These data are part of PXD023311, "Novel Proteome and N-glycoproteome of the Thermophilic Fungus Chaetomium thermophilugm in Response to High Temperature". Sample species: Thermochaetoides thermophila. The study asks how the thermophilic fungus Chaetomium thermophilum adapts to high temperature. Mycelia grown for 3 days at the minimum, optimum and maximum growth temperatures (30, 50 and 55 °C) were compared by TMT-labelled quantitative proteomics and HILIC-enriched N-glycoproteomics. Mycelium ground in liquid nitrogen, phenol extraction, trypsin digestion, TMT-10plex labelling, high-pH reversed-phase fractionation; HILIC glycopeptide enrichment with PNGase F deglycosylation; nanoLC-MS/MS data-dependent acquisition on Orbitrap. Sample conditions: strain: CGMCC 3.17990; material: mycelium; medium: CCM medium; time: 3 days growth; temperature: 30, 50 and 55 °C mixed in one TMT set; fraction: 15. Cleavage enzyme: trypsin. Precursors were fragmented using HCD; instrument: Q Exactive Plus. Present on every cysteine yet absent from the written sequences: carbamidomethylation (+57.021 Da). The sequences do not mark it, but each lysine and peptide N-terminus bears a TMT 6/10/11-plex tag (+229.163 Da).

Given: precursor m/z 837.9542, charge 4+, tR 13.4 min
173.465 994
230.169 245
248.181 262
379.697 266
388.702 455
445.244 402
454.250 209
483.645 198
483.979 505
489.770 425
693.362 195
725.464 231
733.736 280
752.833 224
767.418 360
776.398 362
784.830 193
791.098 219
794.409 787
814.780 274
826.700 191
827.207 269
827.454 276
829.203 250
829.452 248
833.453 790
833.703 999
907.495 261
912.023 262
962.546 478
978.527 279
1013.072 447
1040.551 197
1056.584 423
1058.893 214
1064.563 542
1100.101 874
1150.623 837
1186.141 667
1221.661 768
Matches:
- SSSTTTIAATSSTTEEDKKEETK	0.99
PTMs: only the fixed ones | Calculated monoisotopic mass: 3347.7967 Da | Precursor error: -2.7 ppm | Intensity explained: 64% | Bonds covered: 11 of 22 | Source protein: Protein phosphatase 2C homolog 2 (CTHT_0050940, G0SD91) | Organism: Chaetomium thermophilum | Observed mass: 3347.788 Da
Annotated peaks: 725.464 [y6²⁺]; 483.979 [y6³⁺]; 912.023 [y9²⁺]; 962.546 [y10²⁺]; 1013.072 [y11²⁺]; 1056.584 [y12²⁺]; 1100.101 [y13²⁺]; 733.736 [y13³⁺]; 767.418 [y14³⁺]; 1186.141 [y15²⁺]; 791.098 [y15³⁺]; 1221.661 [y16²⁺]; 814.780 [y16³⁺]; 693.362 [b5]; 794.409 [b6]; 907.495 [b7]; 978.527 [b8]; 1150.623 [b10]; 776.398 [b6-H2O]; 833.453 [parent-H2O⁴⁺]; 833.703 [parent-NH3⁴⁺]; 230.169 [tag ion]